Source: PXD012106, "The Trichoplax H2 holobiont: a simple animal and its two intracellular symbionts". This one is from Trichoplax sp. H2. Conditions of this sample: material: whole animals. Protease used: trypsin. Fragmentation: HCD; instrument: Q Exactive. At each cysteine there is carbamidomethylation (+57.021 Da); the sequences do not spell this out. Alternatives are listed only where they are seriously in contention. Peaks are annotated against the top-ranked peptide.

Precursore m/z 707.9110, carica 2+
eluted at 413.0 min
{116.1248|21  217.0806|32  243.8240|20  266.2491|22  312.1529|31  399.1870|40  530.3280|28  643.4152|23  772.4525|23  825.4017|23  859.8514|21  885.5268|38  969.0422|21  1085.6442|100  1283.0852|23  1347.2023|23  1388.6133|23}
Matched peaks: 217.0806 (b2), 312.1529 (b3-H2O), 399.1870 (b4-H2O), 530.3280 (y4), 643.4152 (y5), 772.4525 (y6), 885.5268 (y7), 1085.6442 (y9)
Putative peptide: DTISLLEILELR - almost certain
Formula: C63H111N15O21
Monoisotopic mass: 1413.8079 Da
Protein: protein-tyrosine-phosphatase (TRIADDRAFT_64201, B3S630)
Position in protein: 7-18
Measured neutral mass: 1413.807 Da